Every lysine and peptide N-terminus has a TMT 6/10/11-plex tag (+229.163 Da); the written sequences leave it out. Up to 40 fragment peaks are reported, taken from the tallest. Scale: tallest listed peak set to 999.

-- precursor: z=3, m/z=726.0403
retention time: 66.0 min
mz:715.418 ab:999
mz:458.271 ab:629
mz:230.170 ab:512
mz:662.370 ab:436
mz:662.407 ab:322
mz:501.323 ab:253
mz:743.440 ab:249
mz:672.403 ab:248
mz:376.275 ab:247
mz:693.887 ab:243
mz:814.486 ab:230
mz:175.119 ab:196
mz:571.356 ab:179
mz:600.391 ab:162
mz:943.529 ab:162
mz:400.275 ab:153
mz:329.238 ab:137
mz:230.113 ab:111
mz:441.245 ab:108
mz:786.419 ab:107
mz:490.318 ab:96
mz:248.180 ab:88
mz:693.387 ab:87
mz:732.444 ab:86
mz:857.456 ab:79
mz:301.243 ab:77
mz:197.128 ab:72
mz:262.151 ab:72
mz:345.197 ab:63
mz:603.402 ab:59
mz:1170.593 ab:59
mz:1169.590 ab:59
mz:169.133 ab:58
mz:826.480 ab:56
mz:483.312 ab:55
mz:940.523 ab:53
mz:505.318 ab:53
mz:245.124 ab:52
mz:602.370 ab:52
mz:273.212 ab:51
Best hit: VATVDVEGGDNM(+15.99)ATLPVSR [0.99]
Elemental formula: C88[13C]4H155N24[15N]O33S
Theoretical neutral mass: 2175.1044 Da
Bond coverage: 13 of 18
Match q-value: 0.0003
Organism: Drosophila melanogaster
Stretches of unproven order: G8-M12, P16-V17
Fragment ions: 715.418 = b5, 458.271 = y4, 230.170 = tag ion, 501.323 = b3, 743.440 = y7, 672.403 = y6, 814.486 = b6, 175.119 = y1, 571.356 = y5, 600.391 = b4, 943.529 = b7, 400.275 = b2, 329.238 = b1, 441.245 = y4-NH3, 301.243 = a1, 197.128 = int PV, 262.151 = y2, 1170.593 = y12-CH4SO+i, 1169.590 = y12-CH4SO, 169.133 = int PV-CO, 826.480 = y8-CH4SO, 483.312 = b3-H2O, 940.523 = y9-CH4SO, 245.124 = y2-NH3

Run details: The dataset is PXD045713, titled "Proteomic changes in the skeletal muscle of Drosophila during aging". Sample from Drosophila melanogaster. The sample: run type: fraction series; strain: w1118; material: thorax (skeletal muscle), male; mixed conditions: age 1 week and 8 weeks; fraction: 10. The sample was digested using trypsin. These are HCD spectra acquired on Orbitrap Fusion.